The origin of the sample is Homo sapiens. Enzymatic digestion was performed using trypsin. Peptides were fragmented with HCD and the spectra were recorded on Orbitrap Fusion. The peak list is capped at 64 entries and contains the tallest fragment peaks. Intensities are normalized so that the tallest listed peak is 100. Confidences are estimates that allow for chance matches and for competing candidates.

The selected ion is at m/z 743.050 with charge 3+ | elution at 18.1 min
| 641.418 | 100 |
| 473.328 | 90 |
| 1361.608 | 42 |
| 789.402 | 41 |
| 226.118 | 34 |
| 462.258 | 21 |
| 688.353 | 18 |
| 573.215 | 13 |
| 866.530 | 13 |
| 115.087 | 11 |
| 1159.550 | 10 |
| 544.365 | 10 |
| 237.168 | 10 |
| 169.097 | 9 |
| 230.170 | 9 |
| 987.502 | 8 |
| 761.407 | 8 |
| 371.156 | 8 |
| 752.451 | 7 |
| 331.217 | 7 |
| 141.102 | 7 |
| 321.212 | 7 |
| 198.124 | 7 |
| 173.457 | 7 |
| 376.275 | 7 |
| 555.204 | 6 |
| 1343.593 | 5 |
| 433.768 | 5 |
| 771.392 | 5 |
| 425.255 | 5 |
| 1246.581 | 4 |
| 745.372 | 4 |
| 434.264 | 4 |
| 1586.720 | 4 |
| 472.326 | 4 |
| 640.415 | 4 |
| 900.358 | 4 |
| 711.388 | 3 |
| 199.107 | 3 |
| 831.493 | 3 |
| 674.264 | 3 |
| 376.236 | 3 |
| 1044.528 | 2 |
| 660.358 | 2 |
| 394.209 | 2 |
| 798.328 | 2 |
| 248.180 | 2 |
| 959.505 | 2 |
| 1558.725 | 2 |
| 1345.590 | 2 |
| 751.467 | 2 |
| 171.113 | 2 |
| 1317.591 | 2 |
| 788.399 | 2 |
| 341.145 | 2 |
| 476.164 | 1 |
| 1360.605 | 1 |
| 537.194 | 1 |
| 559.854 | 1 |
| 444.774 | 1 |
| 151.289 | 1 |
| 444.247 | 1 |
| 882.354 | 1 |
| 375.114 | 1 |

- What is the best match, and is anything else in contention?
  [TMT6plex]-TMPETPTGDSDPQPAPK[TMT6plex]
Conf.: 99%

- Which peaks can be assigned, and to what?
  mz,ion
376.275,y1
473.328,y2
237.168,y2²⁺
544.365,y3
641.418,y4
321.212,y4²⁺
866.530,y6
433.768,y6²⁺
331.217,b1
462.258,b2
688.353,b4
789.402,b5
987.502,b7
1044.528,b8
1159.550,b9
1246.581,b10
1361.608,b11
1586.720,b13
752.451,y5-NH3
425.255,y6-NH3²⁺
444.247,b2-H2O
771.392,b5-H2O
1343.593,b11-H2O
434.264,a2
660.358,a4
761.407,a5
959.505,a7
1558.725,a13
141.102,int(PA-CO)
169.097,int(PA)
171.113,int(TP-CO)
198.124,int(PQ-CO)
199.107,int(TP)
226.118,int(PQ)
341.145,int(DPQ)
371.156,int(PTGD)
375.114,int(GDSD)
394.209,int(PQPA)
573.215,int(PTGDSD)
230.170,tag ion

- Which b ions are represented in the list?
  b1, b2, b4, b5, b7, b8, b9, b10, b11 and b13.

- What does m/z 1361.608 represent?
  m/z 1361.608 is b11: the first 11 residues (TMPETPTGDSD), charge 1+.

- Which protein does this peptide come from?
  Sperm protein associated with the nucleus on the X chromosome B1 (SPANXB1, Q9NS25), residues 30 to 46.